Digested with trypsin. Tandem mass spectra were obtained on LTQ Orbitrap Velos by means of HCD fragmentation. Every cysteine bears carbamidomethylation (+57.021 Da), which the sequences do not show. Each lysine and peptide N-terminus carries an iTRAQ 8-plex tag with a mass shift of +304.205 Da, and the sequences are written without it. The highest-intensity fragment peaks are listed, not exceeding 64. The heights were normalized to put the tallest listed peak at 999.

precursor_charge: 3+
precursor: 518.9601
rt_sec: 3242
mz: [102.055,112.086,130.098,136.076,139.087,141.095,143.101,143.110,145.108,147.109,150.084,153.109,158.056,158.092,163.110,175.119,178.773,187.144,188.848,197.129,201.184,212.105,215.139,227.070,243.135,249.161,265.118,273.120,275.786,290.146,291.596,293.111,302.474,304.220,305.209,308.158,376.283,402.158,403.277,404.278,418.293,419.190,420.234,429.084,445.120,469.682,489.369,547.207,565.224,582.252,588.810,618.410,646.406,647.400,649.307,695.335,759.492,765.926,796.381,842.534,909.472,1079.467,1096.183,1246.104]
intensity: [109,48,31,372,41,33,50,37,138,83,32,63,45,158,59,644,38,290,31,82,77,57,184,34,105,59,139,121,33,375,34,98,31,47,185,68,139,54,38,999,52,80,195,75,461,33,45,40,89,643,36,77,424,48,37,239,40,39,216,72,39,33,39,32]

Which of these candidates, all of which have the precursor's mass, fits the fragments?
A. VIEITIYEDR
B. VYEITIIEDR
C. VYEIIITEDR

VIEITIYEDR, option A. Series b and y, matched ions: 10 for A, 4 for B and 4 for C.

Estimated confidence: very strong, 99%
What each peak is: imm. E 102.06, imm. R-NH3 112.09, imm. Y 136.08, y1-NH3 158.09, y1 175.12, internal-IT-CO 187.14, internal-IT-H2O 197.13, internal-IT 215.14, internal-IE 243.14, internal-YE-CO 265.12, y2-NH3 273.12, y2 290.15, internal-YE 293.11, cleaved tag 305.21, a1 376.28, y3-NH3 402.16, b1 404.28, y3 419.19, a2 489.37, y4-NH3 565.22, y4 582.25, a3 618.41, b3 646.41, b3 13C 647.40, y5 695.34, b4 759.49, y6 796.38, b5-H2O 842.53, y7 909.47